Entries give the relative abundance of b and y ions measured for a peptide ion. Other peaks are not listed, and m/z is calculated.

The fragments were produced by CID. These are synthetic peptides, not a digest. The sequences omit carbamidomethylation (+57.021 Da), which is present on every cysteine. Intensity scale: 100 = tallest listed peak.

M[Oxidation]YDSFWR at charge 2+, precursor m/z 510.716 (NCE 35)
<peaks>
• 175.119;11 "y(1)"
• 311.106;25 "b(2)"
• 361.198;26 "y(2)"
• 426.133;20 "b(3)"
• 595.299;45 "y(4)"
• 660.233;4 "b(5)"
• 710.326;100 "y(5)"
• 846.313;5 "b(6)"
• 873.389;13 "y(6)"
</peaks>

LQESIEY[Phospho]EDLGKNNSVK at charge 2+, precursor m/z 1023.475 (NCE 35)
<peaks>
• 333.213;3 "y(3)"
• 371.193;3 "b(3)"
• 430.253;3 "y(8)(2+)"
• 447.256;6 "y(4)"
• 458.225;6 "b(4)"
• 487.767;2 "y(9)(2+)"
• 561.299;19 "y(5)"
• 571.309;6 "b(5)"
• 673.803;6 "y(11)(2+)"
• 689.394;7 "y(6)"
• 700.351;7 "b(6)"
• 738.324;5 "y(12)(2+)"
• 743.329;3 "b(12)(2+)"
• 746.416;55 "y(7)"
• 794.866;10 "y(13)(2+)"
• 800.351;2 "b(13)(2+)"
• 838.382;38 "y(14)(2+)"
• 857.372;2 "b(14)(2+)"
• 859.500;91 "y(8)"
• 902.904;22 "y(15)(2+)"
• 943.381;22 "b(7)"
• 950.422;19 "b(16)(2+)"
• 966.933;8 "y(16)(2+)"
• 974.527;100 "y(9)"
• 1072.423;7 "b(8)"
• 1103.569;24 "y(10)"
• 1187.450;55 "b(9)"
• 1300.534;17 "b(10)"
• 1346.599;37 "y(11)"
• 1357.556;6 "b(11)"
• 1475.641;33 "y(12)"
• 1485.651;9 "b(12)"
• 1588.725;9 "y(13)"
• 1599.694;4 "b(13)"
• 1675.757;6 "y(14)"
• 1713.737;7 "b(14)"
• 1800.769;3 "b(15)"
• 1804.800;3 "y(15)"
• 1899.837;2 "b(16)"
</peaks>

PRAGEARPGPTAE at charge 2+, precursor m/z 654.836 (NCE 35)
<peaks>
• 219.098;2 "y(2)"
• 254.161;18 "b(2)"
• 325.198;2 "b(3)"
• 369.704;6 "b(7)(2+)"
• 382.220;8 "b(4)"
• 417.198;6 "y(4)"
• 418.230;3 "b(8)(2+)"
• 446.741;6 "b(9)(2+)"
• 474.219;5 "y(5)"
• 492.741;4 "y(10)(2+)"
• 495.267;8 "b(10)(2+)"
• 511.262;73 "b(5)"
• 528.259;18 "y(11)(2+)"
• 545.791;15 "b(11)(2+)"
• 571.272;65 "y(6)"
• 581.310;62 "b(12)(2+)"
• 582.299;40 "b(6)"
• 606.310;72 "y(12)(2+)"
• 727.373;7 "y(7)"
• 738.401;17 "b(7)"
• 798.410;100 "y(8)"
• 835.453;1 "b(8)"
• 927.453;5 "y(9)"
• 984.474;17 "y(10)"
• 1055.512;66 "y(11)"
• 1161.612;20 "b(12)"
</peaks>

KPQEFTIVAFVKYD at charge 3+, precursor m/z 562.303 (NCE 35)
<peaks>
• 213.105;6 "y(3)(2+)"
• 262.639;2 "y(4)(2+)"
• 297.108;12 "y(2)"
• 315.666;4 "b(5)(2+)"
• 336.174;10 "y(5)(2+)"
• 354.214;2 "b(3)"
• 371.692;27 "y(6)(2+)"
• 421.226;29 "y(7)(2+)"
• 422.732;12 "b(7)(2+)"
• 425.203;15 "y(3)"
• 472.266;67 "b(8)(2+)"
• 477.768;6 "y(8)(2+)"
• 483.256;19 "b(4)"
• 507.785;88 "b(9)(2+)"
• 524.271;65 "y(4)"
• 528.292;35 "y(9)(2+)"
• 581.319;23 "b(10)(2+)"
• 630.325;4 "b(5)"
• 630.853;27 "b(11)(2+)"
• 666.348;6 "y(11)(2+)"
• 671.340;100 "y(5)"
• 694.900;35 "b(12)(2+)"
• 730.377;2 "y(12)(2+)"
• 731.372;6 "b(6)"
• 742.377;52 "y(6)"
• 776.432;44 "b(13)(2+)"
• 778.903;12 "y(13)(2+)"
• 841.445;12 "y(7)"
• 844.456;35 "b(7)"
• 943.525;12 "b(8)"
• 1014.562;6 "b(9)"
• 1260.699;2 "b(11)"
</peaks>

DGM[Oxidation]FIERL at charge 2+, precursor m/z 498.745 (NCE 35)
<peaks>
• 173.056;2 "b(2)"
• 288.203;35 "y(2)"
• 320.091;28 "b(3)"
• 339.203;4 "y(5)(2+)"
• 412.720;40 "y(6)(2+)"
• 417.246;100 "y(3)"
• 433.197;71 "b(7)(2+)"
• 441.231;15 "y(7)(2+)"
• 467.159;79 "b(4)"
• 530.330;71 "y(4)"
• 580.244;33 "b(5)"
• 677.398;86 "y(5)"
• 709.286;14 "b(6)"
• 824.433;3 "y(6)"
• 865.387;16 "b(7)"
• 881.455;6 "y(7)"
</peaks>

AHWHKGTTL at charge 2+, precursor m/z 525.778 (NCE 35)
<peaks>
• 209.103;57 "b(2)"
• 233.150;4 "y(2)"
• 266.624;2 "b(4)(2+)"
• 391.219;2 "y(4)"
• 395.183;31 "b(3)"
• 409.706;4 "b(7)(2+)"
• 421.730;3 "y(7)(2+)"
• 460.230;30 "b(8)(2+)"
• 490.259;30 "y(8)(2+)"
• 519.314;16 "y(5)"
• 532.242;3 "b(4)"
• 656.373;44 "y(6)"
• 660.336;6 "b(5)"
• 818.406;5 "b(7)"
• 842.452;100 "y(7)"
</peaks>

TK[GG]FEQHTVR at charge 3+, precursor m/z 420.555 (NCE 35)
<peaks>
• 172.600;2 "b(2)(2+)"
• 175.119;7 "y(1)"
• 188.121;1 "y(3)(2+)"
• 256.651;11 "y(4)(2+)"
• 274.187;8 "y(2)"
• 310.656;3 "b(4)(2+)"
• 320.680;10 "y(5)(2+)"
• 344.193;23 "b(2)"
• 375.235;33 "y(3)"
• 385.201;11 "y(6)(2+)"
• 443.214;11 "b(6)(2+)"
• 458.735;100 "y(7)(2+)"
• 491.261;8 "b(3)"
• 493.738;6 "b(7)(2+)"
• 512.294;15 "y(4)"
• 543.272;8 "b(8)(2+)"
• 579.804;16 "y(8)(2+)"
• 620.304;14 "b(4)"
• 640.353;5 "y(5)"
• 748.362;4 "b(5)"
• 769.395;1 "y(6)"
</peaks>